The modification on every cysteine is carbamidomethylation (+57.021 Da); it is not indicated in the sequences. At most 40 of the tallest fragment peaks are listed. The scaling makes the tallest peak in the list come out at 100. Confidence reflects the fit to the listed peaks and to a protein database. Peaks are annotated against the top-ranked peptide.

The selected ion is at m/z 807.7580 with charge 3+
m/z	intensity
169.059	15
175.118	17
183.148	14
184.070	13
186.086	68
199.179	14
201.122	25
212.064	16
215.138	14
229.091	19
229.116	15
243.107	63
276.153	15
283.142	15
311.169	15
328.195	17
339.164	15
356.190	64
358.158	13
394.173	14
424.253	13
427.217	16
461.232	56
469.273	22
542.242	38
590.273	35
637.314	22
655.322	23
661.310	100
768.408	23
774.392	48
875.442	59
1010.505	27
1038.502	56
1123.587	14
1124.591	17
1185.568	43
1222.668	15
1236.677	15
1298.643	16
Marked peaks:
276.153 y2 +EK
461.232 y4 +GQ
590.273 y5 +E
661.310 y6 +A
774.392 y7 +I
875.442 y8 +T
1038.502 y9 +Y
1185.568 y10 +F
1298.643 y11 +L
186.086 b2 +NA
243.107 b3 +G
356.190 b4 +I
469.273 b5 +L
1010.505 b10
1123.587 b11 +L
1236.677 b12 +L
169.059 b2-NH3
339.164 b4-NH3
328.195 a4
201.122 int(SL)
215.138 int(TI)
229.116 int(DL)
358.158 int(LED)
427.217 int(PSLE)
542.242 int(PSLED)
655.322 int(PSLEDL)
1124.591 b11 13C
Putative peptide: NAGILPSLEDLLFYTIAEGQEK
How sure: 0.99
Modified residues: none | Calculated mass: 2420.2475 Da | Error: +1.9 ppm | Matched intensity: 81% | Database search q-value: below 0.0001 | From protein: glutaminase (glsb, A0A671V1R3)

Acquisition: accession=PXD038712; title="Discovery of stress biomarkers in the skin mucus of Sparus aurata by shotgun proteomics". Species of origin: Sparus aurata. Sample conditions: material: skin mucus; treatment: hypoxia. Protease: trypsin. Tandem mass spectra were obtained on Q Exactive.